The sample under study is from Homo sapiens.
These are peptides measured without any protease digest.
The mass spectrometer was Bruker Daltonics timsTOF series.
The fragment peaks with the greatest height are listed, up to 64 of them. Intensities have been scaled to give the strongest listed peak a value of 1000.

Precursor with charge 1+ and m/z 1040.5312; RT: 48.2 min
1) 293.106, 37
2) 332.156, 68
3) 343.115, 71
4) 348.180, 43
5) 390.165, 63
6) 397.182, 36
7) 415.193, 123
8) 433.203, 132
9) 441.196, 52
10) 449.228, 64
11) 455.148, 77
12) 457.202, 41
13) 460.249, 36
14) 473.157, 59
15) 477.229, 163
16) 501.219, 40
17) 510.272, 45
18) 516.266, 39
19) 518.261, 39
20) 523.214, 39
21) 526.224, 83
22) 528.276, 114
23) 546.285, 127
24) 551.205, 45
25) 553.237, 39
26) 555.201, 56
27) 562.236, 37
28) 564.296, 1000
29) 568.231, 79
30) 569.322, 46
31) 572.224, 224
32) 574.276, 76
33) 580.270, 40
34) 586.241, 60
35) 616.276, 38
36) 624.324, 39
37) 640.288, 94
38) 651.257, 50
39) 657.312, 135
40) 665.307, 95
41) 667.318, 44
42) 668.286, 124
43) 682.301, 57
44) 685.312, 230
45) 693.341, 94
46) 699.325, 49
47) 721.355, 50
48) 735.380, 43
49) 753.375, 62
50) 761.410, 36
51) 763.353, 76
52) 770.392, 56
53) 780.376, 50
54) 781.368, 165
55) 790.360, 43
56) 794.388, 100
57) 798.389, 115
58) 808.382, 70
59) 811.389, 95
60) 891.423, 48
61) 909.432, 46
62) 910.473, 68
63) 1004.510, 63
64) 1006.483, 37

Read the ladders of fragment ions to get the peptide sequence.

The neutral mass calculated from the precursor m/z 1040.5312 and charge 1+ is 1039.524 Da.

b ions read from the N-terminal end; the starting point is a proton (1.007):
b? 348.180: +347.173 = residues not identified by this step
b? 477.229: +129.049 = E
b? 574.276: +97.047 = P
b? 721.355: +147.079 = F
b? 808.382: +87.027 = S
b? 909.432: +101.050 = T
MH+ minus water minus the last b ion: 113.09 = L/I

These singly charged ions give only part of the sequence: <gap 347.173>EPFSTL. Leu and Ile weigh the same, so both are written L.

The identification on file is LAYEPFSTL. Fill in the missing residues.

LAY weighs 347.185, for the gap of 347.173.
The peptide's calculated mass is 1039.523 Da.

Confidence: secure, 99%
Annotated peaks:
332.156	int(PFS)
348.180	b3
390.165	int(YEP)
433.203	int(PFST)
449.228	y4-H2O
477.229	b4
546.285	y5-H2O
564.296	y5
574.276	b5
693.341	y6
721.355	b6
780.376	a7
790.360	b7-H2O
808.382	b7
891.423	b8-H2O
909.432	b8